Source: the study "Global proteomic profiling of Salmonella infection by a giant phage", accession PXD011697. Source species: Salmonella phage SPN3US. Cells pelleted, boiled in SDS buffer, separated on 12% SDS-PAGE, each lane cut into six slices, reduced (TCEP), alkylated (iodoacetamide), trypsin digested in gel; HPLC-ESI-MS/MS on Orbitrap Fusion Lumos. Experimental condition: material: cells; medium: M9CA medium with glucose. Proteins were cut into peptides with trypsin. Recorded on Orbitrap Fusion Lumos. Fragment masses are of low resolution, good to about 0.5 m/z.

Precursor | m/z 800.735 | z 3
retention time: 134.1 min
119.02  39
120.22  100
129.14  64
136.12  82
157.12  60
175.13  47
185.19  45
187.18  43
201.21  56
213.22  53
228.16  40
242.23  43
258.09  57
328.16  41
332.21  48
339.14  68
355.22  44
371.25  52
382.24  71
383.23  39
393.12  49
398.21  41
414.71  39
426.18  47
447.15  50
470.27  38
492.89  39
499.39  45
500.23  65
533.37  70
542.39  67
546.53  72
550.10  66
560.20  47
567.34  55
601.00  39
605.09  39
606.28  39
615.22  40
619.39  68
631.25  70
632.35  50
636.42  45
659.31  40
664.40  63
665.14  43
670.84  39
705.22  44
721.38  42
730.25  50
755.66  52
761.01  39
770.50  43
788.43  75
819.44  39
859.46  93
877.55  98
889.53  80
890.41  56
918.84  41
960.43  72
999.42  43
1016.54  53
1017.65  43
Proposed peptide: QILPDYPVM(ox)VISDELFFSDR, low, 60%; else none of these, low, 40%
Neutral mass: 2399.183 Da
Marked peaks: immonium F = 120.22, immonium Y = 136.12, y11²⁺ = 664.40, b5 = 567.34, b6 = 730.25, y1 = 175.13, b3 = 355.22, b2 = 242.23, y10²⁺ = 615.22